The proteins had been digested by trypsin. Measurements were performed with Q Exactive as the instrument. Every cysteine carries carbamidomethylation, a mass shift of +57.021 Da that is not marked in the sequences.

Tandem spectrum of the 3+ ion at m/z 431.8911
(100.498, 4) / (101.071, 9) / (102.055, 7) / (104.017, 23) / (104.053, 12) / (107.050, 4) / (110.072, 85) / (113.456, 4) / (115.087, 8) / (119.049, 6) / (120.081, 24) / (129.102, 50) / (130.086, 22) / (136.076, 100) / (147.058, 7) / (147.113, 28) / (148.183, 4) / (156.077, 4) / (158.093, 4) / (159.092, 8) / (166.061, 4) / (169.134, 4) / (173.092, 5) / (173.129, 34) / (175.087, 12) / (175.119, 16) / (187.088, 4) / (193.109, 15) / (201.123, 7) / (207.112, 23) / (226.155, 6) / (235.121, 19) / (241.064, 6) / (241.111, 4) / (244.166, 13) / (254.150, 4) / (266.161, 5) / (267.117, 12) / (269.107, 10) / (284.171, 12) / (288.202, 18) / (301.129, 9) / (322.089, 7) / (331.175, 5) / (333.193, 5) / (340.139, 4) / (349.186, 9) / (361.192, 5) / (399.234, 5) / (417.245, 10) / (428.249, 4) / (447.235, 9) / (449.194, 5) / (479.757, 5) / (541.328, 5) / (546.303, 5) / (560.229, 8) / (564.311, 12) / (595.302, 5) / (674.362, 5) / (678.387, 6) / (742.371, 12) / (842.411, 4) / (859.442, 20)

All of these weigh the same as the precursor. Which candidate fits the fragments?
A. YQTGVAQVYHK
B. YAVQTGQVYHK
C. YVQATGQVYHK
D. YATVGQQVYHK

D

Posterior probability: 0.99
Ion assignments:
147.113  y1
284.171  y2
447.235  y3
546.303  y4
674.362  y5
859.442  y7
479.757  y8++
129.102  y1-H2O
130.086  y1-NH3
266.161  y2-H2O
842.411  y7-NH3
207.112  a2
101.071  imm Q
110.072  imm H
136.076  imm Y